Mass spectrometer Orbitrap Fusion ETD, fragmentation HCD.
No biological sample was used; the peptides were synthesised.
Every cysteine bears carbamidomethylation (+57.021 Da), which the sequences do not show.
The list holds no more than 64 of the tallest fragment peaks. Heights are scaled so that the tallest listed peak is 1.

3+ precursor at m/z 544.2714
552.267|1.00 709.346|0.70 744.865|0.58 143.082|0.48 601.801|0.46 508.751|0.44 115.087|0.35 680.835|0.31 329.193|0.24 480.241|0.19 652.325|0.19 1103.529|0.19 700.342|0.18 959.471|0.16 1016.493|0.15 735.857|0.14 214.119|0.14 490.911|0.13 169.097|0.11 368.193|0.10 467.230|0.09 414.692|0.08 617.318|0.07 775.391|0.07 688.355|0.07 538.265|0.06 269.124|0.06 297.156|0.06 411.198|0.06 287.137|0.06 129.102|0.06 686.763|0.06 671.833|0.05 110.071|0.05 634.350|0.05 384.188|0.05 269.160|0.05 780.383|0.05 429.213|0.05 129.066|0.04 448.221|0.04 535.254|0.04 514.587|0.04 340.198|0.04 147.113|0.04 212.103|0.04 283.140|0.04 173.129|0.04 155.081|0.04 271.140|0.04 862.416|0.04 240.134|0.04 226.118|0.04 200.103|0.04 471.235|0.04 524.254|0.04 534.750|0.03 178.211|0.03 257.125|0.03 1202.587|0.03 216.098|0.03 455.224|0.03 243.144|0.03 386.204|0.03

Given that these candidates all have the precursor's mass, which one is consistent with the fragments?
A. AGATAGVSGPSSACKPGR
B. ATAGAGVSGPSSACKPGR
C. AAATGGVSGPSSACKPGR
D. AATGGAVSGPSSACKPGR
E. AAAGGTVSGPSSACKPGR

It is E, AAAGGTVSGPSSACKPGR. Counting the matched b and y ions gives 18 for A, 16 for B, 20 for C, 18 for D and 23 for E.

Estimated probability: 99%
Fragment assignments: a_2 115.087; internal AG 129.066; b_2 143.082; internal GP 155.081; internal AAG 200.103; b_3 214.119; internal GGT 216.098; a_4 243.144; internal AAGG 257.125; b_4 271.140; internal AGGT 287.137; y_3 329.193; b_6-H2O 411.198; b_6 429.213; y_9-H2O++ 471.235; y_9++ 480.241; y_10++ 508.751; prec-H2O+++ 538.265; y_11++ 552.267; y_12++ 601.801; y_5 617.318; y_13++ 652.325; y_14-H2O++ 671.833; y_14++ 680.835; y_6 688.355; b_16++ 700.342; y_15++ 709.346; y_16-H2O++ 735.857; y_16++ 744.865; y_7 775.391; y_17++ 780.383; y_8 862.416; y_9 959.471; y_10 1016.493; y_11 1103.529; y_12 1202.587